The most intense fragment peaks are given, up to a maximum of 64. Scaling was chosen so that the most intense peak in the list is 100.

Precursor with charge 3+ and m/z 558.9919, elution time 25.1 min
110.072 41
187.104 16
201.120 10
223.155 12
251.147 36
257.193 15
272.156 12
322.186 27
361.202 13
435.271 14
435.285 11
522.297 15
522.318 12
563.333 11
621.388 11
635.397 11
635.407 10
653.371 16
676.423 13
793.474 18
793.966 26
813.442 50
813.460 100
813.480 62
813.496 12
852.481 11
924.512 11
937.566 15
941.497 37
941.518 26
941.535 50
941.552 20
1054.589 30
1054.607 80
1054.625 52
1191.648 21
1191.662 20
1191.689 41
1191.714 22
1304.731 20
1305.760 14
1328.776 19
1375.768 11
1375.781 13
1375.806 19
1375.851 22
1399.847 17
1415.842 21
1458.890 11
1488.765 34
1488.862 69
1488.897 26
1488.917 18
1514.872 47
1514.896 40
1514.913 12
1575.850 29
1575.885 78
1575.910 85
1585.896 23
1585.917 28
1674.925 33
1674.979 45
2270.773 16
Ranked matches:
  VSLALHLQPLRSAAGAA - high, 99%
PTMs: none
Calculated monoisotopic mass: 1673.9577 Da
Matched intensity: 44%
Bond coverage: 10 of 16
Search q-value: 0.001
Taxon: Homo sapiens
Measured neutral mass: 1673.954 Da
Stretches of unproven order: P9-G15
Annotation: Imm-H 110.07; b(2)+ 187.10; SLA internal 272.16; ALH internal 322.19; LALH internal 435.27; b(6)+ 621.39; b(16)++ 793.47; b(16)++ M+1 793.97; y(9)+ 813.46; y(10)-NH3+ 924.51; y(10)+ 941.52; b(9)-H2O+ 941.55; y(11)+ 1054.61; b(10)-H2O+ 1054.63; y(12)+ 1191.66; y(13)+ 1304.73; y(14)+ 1375.78; y(15)+ 1488.86; b(15)+ 1514.87; y(16)+ 1575.89; b(16)+ 1585.92; prec+ 1674.98

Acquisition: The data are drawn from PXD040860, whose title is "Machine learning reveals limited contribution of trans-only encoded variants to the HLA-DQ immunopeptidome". Origin (species): Homo sapiens. The sample: run type: fraction series; strain: IHW09100; material: HLA-homozygous B lymphoblastoid cells; medium: RPMI with 15% fetal bovine serum and sodium pyruvate; extract: HLA-DQ-bound peptides (SPVL3 antibody affinity eluate); fraction: RP-HPLC fraction 22. Keep in mind that nobody digested this sample with a protease before measuring it. Instrument = TripleTOF 5600.